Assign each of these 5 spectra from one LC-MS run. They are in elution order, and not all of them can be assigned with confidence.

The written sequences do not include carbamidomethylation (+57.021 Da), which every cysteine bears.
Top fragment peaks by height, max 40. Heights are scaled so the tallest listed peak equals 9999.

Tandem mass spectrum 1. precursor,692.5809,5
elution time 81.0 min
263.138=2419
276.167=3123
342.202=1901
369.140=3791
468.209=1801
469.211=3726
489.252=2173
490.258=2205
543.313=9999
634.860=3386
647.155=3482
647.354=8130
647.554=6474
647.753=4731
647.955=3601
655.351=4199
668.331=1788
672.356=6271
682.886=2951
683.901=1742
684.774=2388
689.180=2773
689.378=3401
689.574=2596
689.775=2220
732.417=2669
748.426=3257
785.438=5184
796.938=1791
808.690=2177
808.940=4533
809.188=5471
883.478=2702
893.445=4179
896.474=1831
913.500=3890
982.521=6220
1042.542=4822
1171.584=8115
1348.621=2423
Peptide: LNPKKARAYGPGIEPTGNMVKKRAEFTVETR, 60%
Neutral mass: 3457.868 Da
Explained peaks: 276.17 (y2) | 647.16 (y29^5) | 647.35 (y29^5 13C) | 647.55 (y29^5 13C2) | 647.75 (y29^5 13C3) | 655.35 (y17+++) | 682.89 (y11++) | 683.90 (b13++) | 689.18 (precursor-NH3^5) | 689.38 (precursor-NH3^5 13C) | 689.57 (precursor-NH3^5 13C2) | 689.78 (precursor-NH3^5 13C3) | 732.42 (y12++) | 748.43 (b14++) | 796.94 (b15++) | 883.48 (y15++) | 982.52 (y17++)

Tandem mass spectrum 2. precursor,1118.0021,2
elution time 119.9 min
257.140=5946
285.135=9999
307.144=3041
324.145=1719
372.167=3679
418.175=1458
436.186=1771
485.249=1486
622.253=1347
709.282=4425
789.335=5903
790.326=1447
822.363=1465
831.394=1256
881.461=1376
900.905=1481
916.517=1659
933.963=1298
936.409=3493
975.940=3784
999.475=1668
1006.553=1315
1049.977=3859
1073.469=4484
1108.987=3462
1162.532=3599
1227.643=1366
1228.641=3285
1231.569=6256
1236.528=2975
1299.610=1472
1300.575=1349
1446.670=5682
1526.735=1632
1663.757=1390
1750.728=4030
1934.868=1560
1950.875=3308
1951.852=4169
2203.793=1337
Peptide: HFSISGCPLYHNLSADECK, 99%
Mods: only the fixed ones
Share of listed intensity explained: 69%
Bonds covered: 12 of 18
Organism: Homo sapiens
Neutral mass: 2233.990 Da
Explained peaks: 257.14 (a2) | 285.14 (b2) | 307.14 (y2) | 372.17 (b3) | 418.18 (y3-H2O) | 436.19 (y3) | 485.25 (b4) | 622.25 (y5) | 709.28 (y6) | 789.34 (b7) | 822.36 (y7) | 936.41 (y8) | 975.94 (y17++) | 999.48 (b9) | 1073.47 (y9) | 1108.99 (precursor-H2O++) | 1162.53 (b10) | 1236.53 (y10) | 1299.61 (b11) | 1446.67 (y12) | 1526.74 (b13) | 1750.73 (y15) | 1950.88 (y17)

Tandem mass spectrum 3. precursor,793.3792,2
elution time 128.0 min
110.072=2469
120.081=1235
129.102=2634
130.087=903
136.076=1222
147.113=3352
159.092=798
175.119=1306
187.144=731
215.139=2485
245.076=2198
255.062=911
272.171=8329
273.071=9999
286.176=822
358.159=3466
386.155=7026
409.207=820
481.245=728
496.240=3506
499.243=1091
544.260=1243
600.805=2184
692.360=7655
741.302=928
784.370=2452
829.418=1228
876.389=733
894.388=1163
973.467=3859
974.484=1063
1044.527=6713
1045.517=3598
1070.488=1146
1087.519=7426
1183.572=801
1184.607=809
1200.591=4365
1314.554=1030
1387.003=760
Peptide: (ac)-DDILNGSHPVSFDK, 99%
Mods: acetylation on the N-terminus
Share of listed intensity explained: 70%
Bonds covered: 9 of 13
Organism: Homo sapiens
Neutral mass: 1584.744 Da
Explained peaks: 110.07 (imm(H)) | 120.08 (imm(F)) | 129.10 (y1-H2O) | 130.09 (y1-NH3) | 147.11 (y1) | 245.08 (a2) | 255.06 (b2-H2O) | 273.07 (b2) | 358.16 (a3) | 386.16 (b3) | 409.21 (y3) | 496.24 (y4) | 499.24 (b4) | 544.26 (y10++) | 600.81 (y11++) | 692.36 (y6) | 784.37 (precursor-H2O++) | 829.42 (y7) | 876.39 (b8-H2O) | 894.39 (b8) | 973.47 (y9) | 1070.49 (y10-NH3) | 1087.52 (y10) | 1183.57 (y11-NH3) | 1200.59 (y11)

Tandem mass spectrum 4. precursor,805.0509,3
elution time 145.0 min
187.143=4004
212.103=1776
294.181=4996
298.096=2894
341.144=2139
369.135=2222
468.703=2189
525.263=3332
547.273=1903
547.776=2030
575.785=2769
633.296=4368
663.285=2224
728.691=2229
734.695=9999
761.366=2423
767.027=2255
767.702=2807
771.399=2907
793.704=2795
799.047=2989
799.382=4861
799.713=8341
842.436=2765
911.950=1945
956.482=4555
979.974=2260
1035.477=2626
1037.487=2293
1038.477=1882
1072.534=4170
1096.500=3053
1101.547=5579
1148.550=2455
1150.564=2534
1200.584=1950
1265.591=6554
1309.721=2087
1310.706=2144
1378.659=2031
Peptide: NPENHALCVLN(deam)GHNAFVSGSFK, 99%
Mods: deamidation on N11
Share of listed intensity explained: 56%
Bonds covered: 14 of 21
Organism: Homo sapiens
Neutral mass: 2412.131 Da
Explained peaks: 212.10 (b2) | 294.18 (y2) | 341.14 (b3) | 468.70 (b8++) | 525.26 (y5) | 547.27 (y10++) | 547.78 (y10++ 13C) | 575.79 (y11++) | 633.30 (y12++) | 663.29 (b6) | 771.40 (y7) | 799.05 (precursor-H2O+++) | 799.38 (precursor-NH3+++) | 799.71 (precursor-NH3+++ 13C) | 842.44 (y8) | 956.48 (y9) | 979.97 (y18++) | 1035.48 (b9) | 1148.55 (b10) | 1150.56 (y11) | 1265.59 (y12) | 1378.66 (y13)

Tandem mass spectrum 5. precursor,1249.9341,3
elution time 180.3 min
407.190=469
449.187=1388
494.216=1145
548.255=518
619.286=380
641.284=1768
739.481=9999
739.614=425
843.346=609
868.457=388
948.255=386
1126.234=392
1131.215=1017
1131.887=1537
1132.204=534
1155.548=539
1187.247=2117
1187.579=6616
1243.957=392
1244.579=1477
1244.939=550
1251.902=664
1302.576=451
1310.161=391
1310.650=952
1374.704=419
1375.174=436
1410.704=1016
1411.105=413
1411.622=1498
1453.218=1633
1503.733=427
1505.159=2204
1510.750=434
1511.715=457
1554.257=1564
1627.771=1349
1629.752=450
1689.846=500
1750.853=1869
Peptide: GMPAHFSDSAQTEACYHMLSRPQPPPDPLLLQR, 60%
Neutral mass: 3746.780 Da
Explained peaks: 407.19 (int. PPPD) | 494.22 (b5) | 641.28 (b6) | 739.48 (y6) | 843.35 (b8) | 1187.25 (y31+++) | 1187.58 (y31+++ 13C) | 1310.16 (y22++) | 1453.22 (y25++) | 1505.16 (b27++) | 1510.75 (y26++) | 1554.26 (y27++) | 1627.77 (y28++)

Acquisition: Taxon: Homo sapiens. Sample conditions: material: peripheral blood mononuclear cell nuclear extract; treatment: none (nuclear proteome); extract: nuclear extract, FASP digest; method: label-free, SAX fractionation; fraction: SAX pH 6. For digestion, trypsin was used. Tandem mass spectra were obtained by HCD.